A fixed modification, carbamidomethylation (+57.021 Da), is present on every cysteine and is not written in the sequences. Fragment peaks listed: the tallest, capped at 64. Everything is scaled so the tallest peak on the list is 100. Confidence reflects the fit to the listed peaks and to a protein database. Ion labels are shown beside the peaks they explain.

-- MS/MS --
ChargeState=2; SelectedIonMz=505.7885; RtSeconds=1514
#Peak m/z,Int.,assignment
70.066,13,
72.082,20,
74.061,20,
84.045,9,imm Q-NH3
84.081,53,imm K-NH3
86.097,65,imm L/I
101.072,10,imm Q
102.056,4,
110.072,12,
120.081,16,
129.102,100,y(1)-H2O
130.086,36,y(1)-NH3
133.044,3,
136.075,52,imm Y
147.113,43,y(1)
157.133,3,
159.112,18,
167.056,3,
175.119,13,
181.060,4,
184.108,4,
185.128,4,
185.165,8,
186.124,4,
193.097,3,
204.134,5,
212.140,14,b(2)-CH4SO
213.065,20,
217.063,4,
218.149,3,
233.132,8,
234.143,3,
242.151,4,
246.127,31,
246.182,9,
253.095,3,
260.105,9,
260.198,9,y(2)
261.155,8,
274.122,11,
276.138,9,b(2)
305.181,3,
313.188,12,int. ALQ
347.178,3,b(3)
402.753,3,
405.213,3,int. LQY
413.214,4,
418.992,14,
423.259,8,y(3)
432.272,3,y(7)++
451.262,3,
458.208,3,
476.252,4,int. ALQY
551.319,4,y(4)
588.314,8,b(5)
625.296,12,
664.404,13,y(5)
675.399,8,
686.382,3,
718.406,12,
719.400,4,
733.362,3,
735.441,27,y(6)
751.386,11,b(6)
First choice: M[+15.9949]KALQYIK, probability 99%
Modified residues: oxidation on M1
Molecular formula: C46H79N11O12S
Backbone bonds with an ion: 7 of 7
Measured neutral mass: 1009.562 Da
Order not shown by the fragments: none

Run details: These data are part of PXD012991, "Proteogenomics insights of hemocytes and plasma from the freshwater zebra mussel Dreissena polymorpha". The biological source of the sample is Dreissena polymorpha. The protease here was trypsin. Run on Q Exactive.